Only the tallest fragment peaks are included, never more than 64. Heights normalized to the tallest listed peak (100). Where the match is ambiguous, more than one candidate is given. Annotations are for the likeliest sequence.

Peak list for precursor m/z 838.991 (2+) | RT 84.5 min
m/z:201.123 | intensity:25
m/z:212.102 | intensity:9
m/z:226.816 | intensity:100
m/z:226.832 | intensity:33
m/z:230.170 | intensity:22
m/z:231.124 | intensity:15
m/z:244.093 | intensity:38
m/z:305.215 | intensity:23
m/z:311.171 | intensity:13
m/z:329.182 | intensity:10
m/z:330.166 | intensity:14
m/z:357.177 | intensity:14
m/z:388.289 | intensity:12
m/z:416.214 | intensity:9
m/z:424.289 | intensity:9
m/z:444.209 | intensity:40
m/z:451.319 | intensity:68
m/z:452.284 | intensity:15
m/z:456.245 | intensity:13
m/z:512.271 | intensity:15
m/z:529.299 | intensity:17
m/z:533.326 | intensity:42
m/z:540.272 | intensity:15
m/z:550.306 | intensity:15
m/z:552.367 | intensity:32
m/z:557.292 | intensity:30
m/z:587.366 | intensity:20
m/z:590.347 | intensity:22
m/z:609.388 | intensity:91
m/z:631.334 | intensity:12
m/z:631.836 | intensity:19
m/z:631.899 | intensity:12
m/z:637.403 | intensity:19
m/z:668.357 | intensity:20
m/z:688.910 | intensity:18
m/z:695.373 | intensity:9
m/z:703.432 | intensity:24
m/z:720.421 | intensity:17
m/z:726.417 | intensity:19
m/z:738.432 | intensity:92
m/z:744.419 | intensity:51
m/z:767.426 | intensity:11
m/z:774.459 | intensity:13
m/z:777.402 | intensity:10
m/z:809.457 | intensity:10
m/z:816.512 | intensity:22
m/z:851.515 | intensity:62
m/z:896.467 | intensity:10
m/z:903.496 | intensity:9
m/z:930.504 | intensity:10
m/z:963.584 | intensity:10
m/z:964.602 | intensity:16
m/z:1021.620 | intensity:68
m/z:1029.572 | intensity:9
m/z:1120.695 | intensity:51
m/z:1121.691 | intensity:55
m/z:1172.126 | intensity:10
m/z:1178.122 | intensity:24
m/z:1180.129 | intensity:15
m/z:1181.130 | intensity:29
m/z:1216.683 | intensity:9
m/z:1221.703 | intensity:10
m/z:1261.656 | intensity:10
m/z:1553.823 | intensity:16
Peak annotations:
mz,ion
201.123,b2
305.215,whole tag
330.166,b3
357.177,internal ENI
416.214,a4
444.209,b4
451.319,y1
456.245,internal VENI
529.299,a5
540.272,b5-NH3
552.367,y2
557.292,b5
609.388,y3
695.373,b7-H2O
720.421,y4-H2O
738.432,y4
851.515,y5
964.602,y6
1021.620,y7
1120.695,y8
1121.691,y8 isotope
Best match: TVENIVGLIEGTK[TMTpro]
ID confidence: firm, 99%
Molecular formula: C68[13C]7H130N16[15N]2O24 | Calculated monoisotopic mass: 1675.9681 Da | Matched intensity: 48% | Protein match: Peptidyl-prolyl cis-trans isomerase (ppiA, Q6MRB4) | Location: 67-79 | Species: Bdellovibrio bacteriovorus | Neutral mass: 1675.967 Da

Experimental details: Protease for the digest: trypsin. Measurements were performed with Orbitrap Fusion Lumos as the instrument.